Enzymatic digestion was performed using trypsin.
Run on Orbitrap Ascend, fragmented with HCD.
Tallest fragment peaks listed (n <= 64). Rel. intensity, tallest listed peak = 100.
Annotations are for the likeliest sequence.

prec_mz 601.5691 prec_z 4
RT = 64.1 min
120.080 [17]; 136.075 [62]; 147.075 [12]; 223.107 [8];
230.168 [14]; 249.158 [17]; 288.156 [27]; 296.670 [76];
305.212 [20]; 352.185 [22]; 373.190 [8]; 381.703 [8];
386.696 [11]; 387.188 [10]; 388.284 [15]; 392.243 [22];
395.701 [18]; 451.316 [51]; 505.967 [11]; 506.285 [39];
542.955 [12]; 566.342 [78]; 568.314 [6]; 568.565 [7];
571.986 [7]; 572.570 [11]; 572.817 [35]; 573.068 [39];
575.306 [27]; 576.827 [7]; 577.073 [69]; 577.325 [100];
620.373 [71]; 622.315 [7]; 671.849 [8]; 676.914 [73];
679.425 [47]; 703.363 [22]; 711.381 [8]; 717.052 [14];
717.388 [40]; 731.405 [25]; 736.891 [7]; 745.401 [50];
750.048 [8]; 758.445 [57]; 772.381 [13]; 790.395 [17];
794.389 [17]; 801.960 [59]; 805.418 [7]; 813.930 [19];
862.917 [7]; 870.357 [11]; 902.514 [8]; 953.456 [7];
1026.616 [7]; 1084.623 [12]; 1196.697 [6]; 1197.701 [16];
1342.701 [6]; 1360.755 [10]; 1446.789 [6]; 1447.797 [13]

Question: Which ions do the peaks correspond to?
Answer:
451.32  y1
566.34  y2
679.43  y3
1026.62  y6
620.37  y8++
676.91  y9++
758.45  y10++
505.97  y10+++
801.96  y11++
392.24  b1
506.29  b2
794.39  b11++
862.92  b12++
575.31  b3-H3PO4
703.36  b4-H3PO4
790.40  b5-H3PO4
870.36  b5-H2O
953.46  b6-H3PO4
745.40  b11-H3PO4++
813.93  b12-H3PO4++
577.07  precursor-H3PO4++++
136.08  imm. Y
305.21  whole tag
577.33  precursor-H3PO4++++ isotope

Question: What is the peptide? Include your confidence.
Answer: [+304.2071]-SNS[+79.9663]QSYIGRPIHLDK[+304.2071] (0.99)

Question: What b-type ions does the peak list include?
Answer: b1, b2, b11 and b12.